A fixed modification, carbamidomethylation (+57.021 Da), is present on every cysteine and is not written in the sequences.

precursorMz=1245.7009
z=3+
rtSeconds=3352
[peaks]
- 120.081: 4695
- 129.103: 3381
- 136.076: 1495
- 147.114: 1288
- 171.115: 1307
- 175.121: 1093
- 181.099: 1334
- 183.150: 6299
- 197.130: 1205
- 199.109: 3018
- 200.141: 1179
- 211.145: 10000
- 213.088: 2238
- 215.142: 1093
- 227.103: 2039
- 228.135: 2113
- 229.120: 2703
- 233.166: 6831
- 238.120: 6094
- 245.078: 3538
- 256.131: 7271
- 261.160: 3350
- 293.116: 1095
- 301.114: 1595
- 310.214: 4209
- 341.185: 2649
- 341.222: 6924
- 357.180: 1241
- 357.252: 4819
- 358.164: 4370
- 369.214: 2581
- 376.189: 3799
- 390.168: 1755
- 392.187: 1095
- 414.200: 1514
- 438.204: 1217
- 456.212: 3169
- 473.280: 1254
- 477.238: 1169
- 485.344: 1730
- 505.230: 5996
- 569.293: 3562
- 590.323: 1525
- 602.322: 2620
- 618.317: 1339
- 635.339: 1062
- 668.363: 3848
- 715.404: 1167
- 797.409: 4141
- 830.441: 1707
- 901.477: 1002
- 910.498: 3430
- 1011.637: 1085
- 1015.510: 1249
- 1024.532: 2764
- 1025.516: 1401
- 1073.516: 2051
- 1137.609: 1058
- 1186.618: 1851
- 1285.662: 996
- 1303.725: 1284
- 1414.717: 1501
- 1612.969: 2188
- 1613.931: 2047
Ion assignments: 147.114 is y1, 357.252 is y3, 485.344 is y4, 1011.637 is y9, 1303.725 is y11, 1612.969 is y14, 261.160 is b2, 376.189 is b3, 505.230 is b4, 618.317 is b5, 1073.516 is b9, 1186.618 is b10, 1285.662 is b11, 1414.717 is b12, 129.103 is y1-H2O, 233.166 is a2, 477.238 is a4, 590.323 is a5, 238.120 is internal PTG-H2O, 256.131 is internal PTG, 301.114 is internal DAN, 310.214 is internal PLV, 341.185 is internal PDK, 341.222 is internal LNI, 357.180 is internal ELN, 358.164 is internal LDE, 369.214 is internal IPTG, 392.187 is internal VYE, 414.200 is internal LDAN, 456.212 is internal PDKD, 473.280 is internal PLVY, 569.293 is internal PDKDI, 602.322 is internal PLVYE, 668.363 is internal PDKDIV, 715.404 is internal PLVYEL, 120.081 is F immonium, 136.076 is Y immonium
Peptide matches:
1. FLDEIPDKDIVELNIPTGIPLVYELDANLKPIK [probable]
Formula: C174H280N38O52
Mass error: +10.0 ppm
Intensity explained: 63%
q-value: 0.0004
Order not fixed by the main ion series: F1-L2, P6-D9, L13-I19, P20-V22, Y23-E24, L25-L29, P31-I32

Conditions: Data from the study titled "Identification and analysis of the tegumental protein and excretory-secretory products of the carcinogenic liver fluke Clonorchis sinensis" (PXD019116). The study's record names Rattus norvegicus and Clonorchis sinensis. Experimental condition: time: adult stage. The proteins had been digested by trypsin. The spectra were recorded on LTQ Orbitrap Elite.